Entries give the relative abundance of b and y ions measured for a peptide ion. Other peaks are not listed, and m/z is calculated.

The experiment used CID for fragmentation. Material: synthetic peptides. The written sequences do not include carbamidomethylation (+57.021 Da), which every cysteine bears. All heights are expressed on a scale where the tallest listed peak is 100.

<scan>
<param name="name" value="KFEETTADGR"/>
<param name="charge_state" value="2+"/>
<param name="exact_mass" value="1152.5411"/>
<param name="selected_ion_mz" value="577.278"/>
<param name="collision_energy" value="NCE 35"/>
<MZ>175.119 232.140 276.171 347.167 368.679 405.213 418.204 439.696 461.711 490.222 513.230 519.252 534.256 620.300 635.304 736.351 749.342 807.388 878.385 922.415 979.437 1025.453</MZ>
<rel>2 72 13 5 3 7 8 8 2 4 11 16 14 31 6 7 34 6 70 100 2 89</rel>
<assignment>"y1" "y2" "b2" "y3" "b6(2+)" "b3" "y4" "y8(2+)" "b8(2+)" "b9(2+)" "y9(2+)" "y5" "b4" "y6" "b5" "b6" "y7" "b7" "y8" "b8" "b9" "y9"</assignment>
</scan>

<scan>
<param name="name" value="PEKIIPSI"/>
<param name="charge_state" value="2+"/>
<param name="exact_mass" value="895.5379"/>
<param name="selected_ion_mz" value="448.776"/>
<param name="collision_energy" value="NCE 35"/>
<MZ>132.102 219.134 227.103 316.187 339.713 355.198 383.229 400.250 429.271 468.282 542.355 581.366 670.450 678.419 765.451 799.492</MZ>
<rel>3 10 12 100 9 17 28 2 7 14 1 94 16 8 13 9</rel>
<assignment>"y1" "y2" "b2" "y3" "b6(2+)" "b3" "b7(2+)" "y7(2+)" "y4" "b4" "y5" "b5" "y6" "b6" "b7" "y7"</assignment>
</scan>

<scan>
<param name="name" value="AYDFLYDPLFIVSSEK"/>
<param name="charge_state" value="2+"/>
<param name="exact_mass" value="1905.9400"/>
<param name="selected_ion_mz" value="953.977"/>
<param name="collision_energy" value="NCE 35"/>
<MZ>350.135 363.187 450.219 497.203 549.288 610.287 662.372 705.879 773.350 779.414 809.440 836.927 888.377 918.459 922.524 1019.577 1098.514 1134.604 1245.583 1297.667 1358.667 1410.751 1457.735 1544.767 1557.820 1672.847 1760.842</MZ>
<rel>8 2 13 6 13 30 14 2 29 4 10 2 34 3 6 67 5 85 9 100 11 21 11 2 3 2 1</rel>
<assignment>"b3" "y3" "y4" "b4" "y5" "b5" "y6" "y12(2+)" "b6" "y13(2+)" "y7" "y14(2+)" "b7" "y15(2+)" "y8" "y9" "b9" "y10" "b10" "y11" "b11" "y12" "b12" "b13" "y13" "y14" "b15"</assignment>
</scan>

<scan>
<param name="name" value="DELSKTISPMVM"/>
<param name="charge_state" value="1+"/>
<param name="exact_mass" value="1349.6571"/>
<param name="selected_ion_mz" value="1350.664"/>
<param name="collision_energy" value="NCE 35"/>
<MZ>445.193 477.220 564.252 573.288 674.336 778.384 787.420 874.452 906.479 971.504 993.511 1102.545 1106.595 1201.613 1235.637</MZ>
<rel>6 3 4 7 22 2 29 52 10 3 8 11 11 100 25</rel>
<assignment>"b4" "y4" "y5" "b5" "b6" "y7" "b7" "b8" "y8" "b9" "y9" "b10" "y10" "b11" "y11"</assignment>
</scan>

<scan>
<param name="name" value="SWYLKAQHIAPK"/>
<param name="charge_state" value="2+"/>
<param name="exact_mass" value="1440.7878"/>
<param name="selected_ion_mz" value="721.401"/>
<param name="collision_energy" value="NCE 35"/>
<MZ>244.166 274.119 315.203 428.287 437.182 446.772 503.314 507.761 550.266 564.303 565.346 584.846 599.822 648.348 677.885 678.361 693.404 749.398 764.441 877.457 892.536 1005.620 1014.516 1127.600 1168.684 1198.637 1295.690</MZ>
<rel>23 21 20 8 36 4 5 3 12 4 17 39 7 6 11 15 21 11 62 13 46 25 13 51 12 100 2</rel>
<assignment>"y2" "b2" "y3" "y4" "b3" "y8(2+)" "y9(2+)" "b8(2+)" "b4" "b9(2+)" "y5" "y10(2+)" "b10(2+)" "b11(2+)" "y11(2+)" "b5" "y6" "b6" "y7" "b7" "y8" "y9" "b8" "b9" "y10" "b10" "b11"</assignment>
</scan>

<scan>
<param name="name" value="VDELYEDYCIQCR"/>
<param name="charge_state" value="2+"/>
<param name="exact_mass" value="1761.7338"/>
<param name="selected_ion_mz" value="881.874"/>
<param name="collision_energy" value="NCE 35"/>
<MZ>335.150 344.145 457.229 463.208 507.710 576.292 620.293 653.763 710.305 736.323 749.335 774.827 832.340 864.362 899.386 1014.413 1027.426 1143.456 1187.456 1300.540 1306.519 1419.603 1428.599 1588.629</MZ>
<rel>21 10 15 60 4 37 19 5 8 75 20 12 2 31 48 75 28 100 20 28 65 8 19 6</rel>
<assignment>"y2" "b3" "b4" "y3" "y7(2+)" "y4" "b5" "y9(2+)" "y10(2+)" "y5" "b6" "y11(2+)" "y12(2+)" "b7" "y6" "y7" "b8" "y8" "b9" "b10" "y9" "y10" "b11" "b12"</assignment>
</scan>